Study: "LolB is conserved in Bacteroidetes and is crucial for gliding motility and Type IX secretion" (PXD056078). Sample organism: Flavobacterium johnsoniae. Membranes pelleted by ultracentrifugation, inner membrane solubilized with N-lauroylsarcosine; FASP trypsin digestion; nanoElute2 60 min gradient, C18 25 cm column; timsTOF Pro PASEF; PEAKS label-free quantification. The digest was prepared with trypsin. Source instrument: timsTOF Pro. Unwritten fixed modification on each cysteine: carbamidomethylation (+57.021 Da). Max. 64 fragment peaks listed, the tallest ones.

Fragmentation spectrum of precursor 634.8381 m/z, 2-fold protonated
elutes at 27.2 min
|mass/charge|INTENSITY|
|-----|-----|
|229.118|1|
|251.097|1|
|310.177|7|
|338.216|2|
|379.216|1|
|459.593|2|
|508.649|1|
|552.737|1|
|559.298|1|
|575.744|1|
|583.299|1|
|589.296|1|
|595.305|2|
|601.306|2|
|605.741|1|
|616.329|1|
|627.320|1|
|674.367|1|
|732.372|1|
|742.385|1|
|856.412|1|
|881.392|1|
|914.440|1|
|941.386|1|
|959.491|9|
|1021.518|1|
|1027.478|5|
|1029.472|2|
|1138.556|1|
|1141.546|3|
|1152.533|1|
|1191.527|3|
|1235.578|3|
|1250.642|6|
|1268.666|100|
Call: KINGNFGLDYK, 50%; alternatively KLNGNFGLDYK, 50%
Measured neutral mass: 1267.662 Da
Marked peaks for the leading candidate: 310.177 y2, 595.305 y5, 742.385 y6, 856.412 y7, 1027.478 y9, 674.367 b6, 959.491 b9, 338.216 b3-H2O, 1268.666 p